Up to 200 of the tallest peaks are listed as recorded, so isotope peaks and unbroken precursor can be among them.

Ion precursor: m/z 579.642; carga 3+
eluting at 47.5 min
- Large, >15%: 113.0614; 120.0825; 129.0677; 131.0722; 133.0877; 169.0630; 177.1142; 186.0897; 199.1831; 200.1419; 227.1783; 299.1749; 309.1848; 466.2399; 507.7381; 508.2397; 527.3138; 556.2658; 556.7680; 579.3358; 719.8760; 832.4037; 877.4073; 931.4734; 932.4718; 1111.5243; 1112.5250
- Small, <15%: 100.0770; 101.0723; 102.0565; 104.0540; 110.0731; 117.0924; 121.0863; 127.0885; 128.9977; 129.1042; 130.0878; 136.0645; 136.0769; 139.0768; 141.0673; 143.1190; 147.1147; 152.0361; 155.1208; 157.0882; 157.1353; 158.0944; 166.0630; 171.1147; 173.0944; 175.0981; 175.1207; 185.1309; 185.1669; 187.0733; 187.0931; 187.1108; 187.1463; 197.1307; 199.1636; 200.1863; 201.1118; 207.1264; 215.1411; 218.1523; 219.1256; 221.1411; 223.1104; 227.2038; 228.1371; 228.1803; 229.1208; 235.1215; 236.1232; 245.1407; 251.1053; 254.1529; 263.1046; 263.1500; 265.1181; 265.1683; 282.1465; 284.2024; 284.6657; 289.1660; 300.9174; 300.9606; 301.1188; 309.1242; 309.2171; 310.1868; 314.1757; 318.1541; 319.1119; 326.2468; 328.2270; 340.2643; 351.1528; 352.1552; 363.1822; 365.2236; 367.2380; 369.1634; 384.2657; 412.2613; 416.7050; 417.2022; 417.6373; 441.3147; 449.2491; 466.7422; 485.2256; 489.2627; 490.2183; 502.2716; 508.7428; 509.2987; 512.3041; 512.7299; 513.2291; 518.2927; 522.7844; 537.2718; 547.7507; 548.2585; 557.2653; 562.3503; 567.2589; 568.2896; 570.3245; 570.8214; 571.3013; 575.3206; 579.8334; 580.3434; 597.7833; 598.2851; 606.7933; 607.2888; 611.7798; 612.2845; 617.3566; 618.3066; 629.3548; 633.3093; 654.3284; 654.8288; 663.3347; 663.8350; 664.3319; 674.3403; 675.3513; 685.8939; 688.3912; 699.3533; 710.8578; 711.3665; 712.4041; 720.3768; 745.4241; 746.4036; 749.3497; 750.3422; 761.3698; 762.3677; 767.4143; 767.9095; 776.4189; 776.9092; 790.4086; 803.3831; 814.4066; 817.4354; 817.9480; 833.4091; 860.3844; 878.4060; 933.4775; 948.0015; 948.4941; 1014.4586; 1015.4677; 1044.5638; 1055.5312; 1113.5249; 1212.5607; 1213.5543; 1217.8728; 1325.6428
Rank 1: GQLILTPHQMEWQR
How sure: 99%
Alternative assignments: nothing close
Mods: none
Calculated monoisotopic mass: 1735.8828 Da
Explained intensity: 35%
Cleavages seen: 11 of 13
Neutral mass: 1735.904 Da
Order taken from the database: G1-Q2, W12-Q13
Fragment assignments: 101.0723 -> Q immonium; 102.0565 -> E immonium; 104.0540 -> M immonium; 110.0731 -> H immonium; 158.0944 -> a2; 169.0630 -> b2-NH3; 175.1207 -> y1; 186.0897 -> b2; 187.0931 -> b2 iso1; 282.1465 -> b3-NH3; 299.1749 -> b3; 328.2270 -> internal ILT; 340.2643 -> internal LIL; 363.1822 -> internal PHQ; 384.2657 -> a4; 412.2613 -> b4; 441.3147 -> internal LILT; 489.2627 -> y3; 507.7381 -> y7^2+; 508.2397 -> y7^2+ iso1; 508.7428 -> y7^2+ iso2; 547.7507 -> y8-NH3^2+; 556.2658 -> y8^2+; 556.7680 -> y8^2+ iso1; 557.2653 -> y8^2+ iso2; 597.7833 -> y9-H2O^2+; 598.2851 -> y9-H2O^2+ iso1; 606.7933 -> y9^2+; 618.3066 -> y4; 654.3284 -> y10-H2O^2+; 654.8288 -> y10-H2O^2+ iso1; 663.3347 -> y10^2+; 663.8350 -> y10^2+ iso1; 664.3319 -> y10^2+ iso2; 711.3665 -> y11-NH3^2+; 719.8760 -> y11^2+; 720.3768 -> y11^2+ iso1; 749.3497 -> y5; 767.4143 -> y12-H2O^2+; 767.9095 -> y12-H2O^2+ iso1; 776.4189 -> y12^2+; 860.3844 -> y6-NH3; 877.4073 -> y6; 878.4060 -> y6 iso1; 1111.5243 -> y8; 1112.5250 -> y8 iso1; 1113.5249 -> y8 iso2

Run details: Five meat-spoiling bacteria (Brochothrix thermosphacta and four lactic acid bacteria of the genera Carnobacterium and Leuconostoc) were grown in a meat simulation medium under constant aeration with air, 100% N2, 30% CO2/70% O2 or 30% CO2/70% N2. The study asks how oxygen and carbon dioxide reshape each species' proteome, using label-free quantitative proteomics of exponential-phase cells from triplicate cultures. Recorded for this sample: material: bacterial cells; medium: meat simulation medium; time: exponential growth phase. Enzyme used for proteolysis: trypsin. Fragmentation: HCD; instrument: Q Exactive HF-X.